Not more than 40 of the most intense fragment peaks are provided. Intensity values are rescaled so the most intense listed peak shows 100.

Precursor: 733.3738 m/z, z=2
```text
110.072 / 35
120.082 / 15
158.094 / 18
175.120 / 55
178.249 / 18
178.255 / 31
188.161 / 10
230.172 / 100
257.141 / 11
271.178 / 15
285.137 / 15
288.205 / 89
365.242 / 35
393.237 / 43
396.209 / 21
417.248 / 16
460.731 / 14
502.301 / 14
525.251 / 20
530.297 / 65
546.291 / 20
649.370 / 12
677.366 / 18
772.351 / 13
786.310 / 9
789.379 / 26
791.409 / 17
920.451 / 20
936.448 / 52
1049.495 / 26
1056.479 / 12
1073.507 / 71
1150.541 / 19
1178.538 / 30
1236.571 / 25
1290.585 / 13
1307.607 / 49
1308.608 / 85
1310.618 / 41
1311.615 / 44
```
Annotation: 110.072: imm(H); 120.082: imm(F); 158.094: y1-NH3; 175.120: y1; 230.172: tag ion; 257.141: internal HF-CO; 271.178: y2-NH3; 285.137: internal HF; 288.205: y2; 365.242: a1; 393.237: b1; 396.209: b4++; 417.248: y3; 460.731: b5++; 502.301: a2; 525.251: b6++; 530.297: b2; 546.291: y4; 649.370: a3; 677.366: b3; 772.351: y6-NH3; 789.379: y6; 791.409: b4; 920.451: b5; 936.448: y7; 1049.495: b6; 1056.479: y8-NH3; 1073.507: y8; 1150.541: a7; 1178.538: b7
Proposed sequence: [+229.1629]-YHFNEEELR (near certain)
Modifications: a TMT 6/10/11-plex tag on the N-terminus; Mass error: +8.9 ppm; Matched intensity: 74%; Neutral mass: 1464.733 Da; Stretches of unproven order: none

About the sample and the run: Organism: Desulfitobacterium hafniense DCB-2. Sample conditions: strain: DCB-2; material: cells; extract: OFF-Gel peptide fraction; fraction: 03. enzyme=trypsin. Instrument and fragmentation method: Orbitrap Fusion Lumos, HCD.